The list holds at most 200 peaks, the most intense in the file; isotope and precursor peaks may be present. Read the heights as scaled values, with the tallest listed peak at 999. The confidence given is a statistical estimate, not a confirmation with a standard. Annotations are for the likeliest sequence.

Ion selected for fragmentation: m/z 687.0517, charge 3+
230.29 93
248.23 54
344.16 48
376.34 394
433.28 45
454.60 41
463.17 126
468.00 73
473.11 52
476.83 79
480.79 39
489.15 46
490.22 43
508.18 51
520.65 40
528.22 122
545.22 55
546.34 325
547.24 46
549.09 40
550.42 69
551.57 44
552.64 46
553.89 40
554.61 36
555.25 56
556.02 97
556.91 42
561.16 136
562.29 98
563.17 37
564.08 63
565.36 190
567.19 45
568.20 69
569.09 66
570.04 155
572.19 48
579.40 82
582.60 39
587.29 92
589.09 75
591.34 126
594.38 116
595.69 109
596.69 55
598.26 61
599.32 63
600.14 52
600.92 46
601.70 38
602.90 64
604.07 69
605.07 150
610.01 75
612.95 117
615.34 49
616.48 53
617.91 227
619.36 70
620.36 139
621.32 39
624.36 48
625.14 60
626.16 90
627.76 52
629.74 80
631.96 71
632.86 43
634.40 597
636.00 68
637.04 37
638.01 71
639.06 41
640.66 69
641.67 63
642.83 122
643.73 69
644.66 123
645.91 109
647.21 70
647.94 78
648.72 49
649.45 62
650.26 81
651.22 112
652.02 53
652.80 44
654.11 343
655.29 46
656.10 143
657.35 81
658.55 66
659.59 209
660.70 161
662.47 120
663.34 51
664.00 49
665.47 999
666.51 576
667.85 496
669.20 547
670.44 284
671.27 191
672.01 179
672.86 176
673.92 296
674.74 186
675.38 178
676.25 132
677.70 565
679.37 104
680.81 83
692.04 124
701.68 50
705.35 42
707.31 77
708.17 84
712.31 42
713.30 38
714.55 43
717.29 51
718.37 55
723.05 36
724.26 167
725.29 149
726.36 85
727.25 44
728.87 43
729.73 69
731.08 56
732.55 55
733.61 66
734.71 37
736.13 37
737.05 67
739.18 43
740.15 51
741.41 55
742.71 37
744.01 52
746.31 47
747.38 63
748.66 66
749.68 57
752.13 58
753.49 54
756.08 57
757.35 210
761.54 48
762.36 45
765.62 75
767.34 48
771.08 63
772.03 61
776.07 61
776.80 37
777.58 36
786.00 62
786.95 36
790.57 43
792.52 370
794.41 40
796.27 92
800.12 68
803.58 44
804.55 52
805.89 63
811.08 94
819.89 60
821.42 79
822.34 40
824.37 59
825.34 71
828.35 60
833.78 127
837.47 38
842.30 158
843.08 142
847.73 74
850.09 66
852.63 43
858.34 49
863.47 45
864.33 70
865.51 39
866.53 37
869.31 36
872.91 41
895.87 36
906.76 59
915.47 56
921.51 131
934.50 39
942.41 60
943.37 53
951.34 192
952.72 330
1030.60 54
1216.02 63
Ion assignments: 376.34 = y1, 546.34 = y2, 547.24 = y2 iso1, 570.04 = b8²⁺, 579.40 = b3-NH3, 634.40 = b9²⁺, 677.70 = y3, 692.04 = b10²⁺, 757.35 = b11²⁺, 792.52 = y4, 921.51 = y5, 952.72 = b7
Call: [TMT6plex]-RPLPATSWEDMK[Acetyl]K[TMT6plex]
Conf.: 0.98
Modifications: a TMT 6/10/11-plex tag on the N-terminus, acetylation on K12 and a TMT 6/10/11-plex tag on K13
Formula: C87[13C]8H153N21[15N]2O25S
Explained intensity: 17%
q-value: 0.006
Protein match: Zinc finger CCHC domain-containing protein 9 (ZCCHC9, Q8N567)
Location: 14-26
Protein's organism: Homo sapiens
Neutral mass: 2058.133 Da

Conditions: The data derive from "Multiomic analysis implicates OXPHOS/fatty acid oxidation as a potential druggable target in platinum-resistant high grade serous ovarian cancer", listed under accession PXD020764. The sample was sourced from Homo sapiens. Recorded for this sample: material: cells; health: high grade serous ovarian cancer; extract: acetyl-lysine peptide enrichment (acetylome); multiplexed conditions: cell line pairs (platinum-sensitive and resistant), carboplatin 8 h, 24 h or vehicle, plus bridge channel. The proteins had been digested by trypsin. Measured on Orbitrap Fusion (CID). The fragment scans are low resolution (about ±0.5 m/z).